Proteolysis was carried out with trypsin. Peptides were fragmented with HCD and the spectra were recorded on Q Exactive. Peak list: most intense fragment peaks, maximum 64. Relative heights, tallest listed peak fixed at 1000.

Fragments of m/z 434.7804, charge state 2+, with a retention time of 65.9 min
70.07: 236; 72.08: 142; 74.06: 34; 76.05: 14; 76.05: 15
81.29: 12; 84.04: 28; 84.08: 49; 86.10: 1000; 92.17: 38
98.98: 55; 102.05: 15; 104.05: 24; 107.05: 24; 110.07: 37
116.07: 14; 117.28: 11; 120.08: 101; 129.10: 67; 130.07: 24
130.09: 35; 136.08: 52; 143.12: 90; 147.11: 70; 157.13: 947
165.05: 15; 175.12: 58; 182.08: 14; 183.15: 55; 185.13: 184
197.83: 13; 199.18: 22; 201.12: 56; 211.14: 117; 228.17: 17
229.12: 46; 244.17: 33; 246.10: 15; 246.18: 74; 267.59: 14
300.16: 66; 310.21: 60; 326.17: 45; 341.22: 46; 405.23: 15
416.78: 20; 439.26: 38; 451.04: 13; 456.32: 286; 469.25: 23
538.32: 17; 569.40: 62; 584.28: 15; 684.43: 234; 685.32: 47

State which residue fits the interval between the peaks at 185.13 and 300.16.
Subtraction gives 115.03, which matches the residue mass of aspartate (D) (115.03).

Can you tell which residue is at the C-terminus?
It is lysine (K).

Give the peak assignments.
y1 +K at 147.11, y2 +V at 246.18, y4 +PL at 456.32, y5 +I at 569.40, y6 +D at 684.43, b2 +AL at 185.13, b3 +D at 300.16, y1-18 at 129.10, y1-17 at 130.09, y2-18 at 228.17, a2 at 157.13, int(IP-28) at 183.15, int(LD-28) at 201.12, int(IP) at 211.14, int(LD) at 229.12, int(PLV) at 310.21, int(DIP) at 326.17, int(LDIP) at 439.26, imm P at 70.07, imm V at 72.08, imm K-17 at 84.08, imm L/I at 86.10

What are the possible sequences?
  ALDIPLVK: 0.99

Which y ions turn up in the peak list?
y1, y2, y4, y5 and y6.

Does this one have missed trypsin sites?
Zero missed sites.

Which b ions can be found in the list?
b2 and b3.